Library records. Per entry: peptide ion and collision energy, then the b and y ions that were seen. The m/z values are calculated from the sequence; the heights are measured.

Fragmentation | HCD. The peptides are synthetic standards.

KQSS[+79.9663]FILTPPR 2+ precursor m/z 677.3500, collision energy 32
175.12 24 y1
257.16 16 b2
272.17 5 y2
344.19 5 b3
369.22 100 y3
470.27 31 y4
583.36 35 y5
696.44 22 y6
771.34 6 b6
843.51 19 y7
985.48 10 b8
1097.54 9 y9

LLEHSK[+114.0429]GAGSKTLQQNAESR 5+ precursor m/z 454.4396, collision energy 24
175.12 9 y1
227.18 11 b2
262.15 83 y2
391.19 100 y3
408.22 13 b11+++
421.22 10 y11+++
441.91 11 b12+++
462.23 46 y4
479.60 21 b13+++
522.29 19 b14+++
564.97 14 b15+++
576.27 29 y5
602.99 7 b16+++
611.83 9 b11++
631.33 11 y11++
662.35 10 b12++
704.33 12 y6
718.90 10 b13++
782.93 9 b14++
846.96 5 b15++

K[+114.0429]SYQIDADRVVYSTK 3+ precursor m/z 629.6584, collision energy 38
147.11 100 y1
248.16 50 y2
330.18 22 b2
335.19 49 y3
426.75 9 y7++
493.24 10 b3
498.26 39 y4
519.78 30 y9++
577.30 19 y10++
597.32 13 y5
621.30 7 b4
633.84 30 y11++
697.87 35 y12++
779.40 47 y13++
822.92 56 y14++
849.41 10 b6
852.49 17 y7
1038.56 28 y9
1153.58 59 y10
1266.67 53 y11
1394.73 8 y12

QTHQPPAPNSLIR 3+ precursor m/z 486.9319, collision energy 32
175.12 23 y1
248.12 5 b4++
288.20 8 y2
296.65 16 b5++
345.17 7 b6++
350.21 46 y6++
367.17 11 b3
380.69 1 b7++
401.29 7 y3
482.78 11 y9++
488.32 32 y4
495.23 30 b4
592.28 15 b5
602.36 49 y5
699.41 100 y6
760.37 13 b7
770.45 10 y7
867.50 10 y8
964.56 2 y9

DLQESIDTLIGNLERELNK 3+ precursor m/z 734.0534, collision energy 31
147.11 10 y1
229.12 60 b2
261.16 29 y2
357.18 22 b3
374.24 5 y3
486.22 7 b4
536.79 23 y9++
593.33 15 y10++
649.88 8 y11++
659.38 6 y5
700.40 32 y12++
757.91 67 y13++
814.45 36 y14++
857.97 77 y15++
922.49 100 y16++
986.52 25 y17++
1072.57 64 y9
1185.66 25 y10
1298.74 7 y11

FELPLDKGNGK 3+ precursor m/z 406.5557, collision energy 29
204.13 2 y2
277.12 19 b2
366.21 4 y7++
375.20 7 y4
414.73 100 y8++
471.27 21 y9++
503.29 7 y5
535.80 5 y10++
618.32 15 y6
731.40 14 y7
828.46 23 y8

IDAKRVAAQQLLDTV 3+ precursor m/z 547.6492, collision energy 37
118.09 73 y1
219.13 65 y2
229.12 46 b2
300.16 7 b3
334.16 2 y3
377.73 3 b7++
413.25 7 b8++
477.28 31 b9++
541.31 100 b10++
584.35 30 b5
597.85 42 b11++
654.39 8 b12++
683.42 6 b6
711.91 17 b13++
754.46 11 b7
825.49 15 b8
953.55 24 b9
1081.61 21 b10
1194.70 10 b11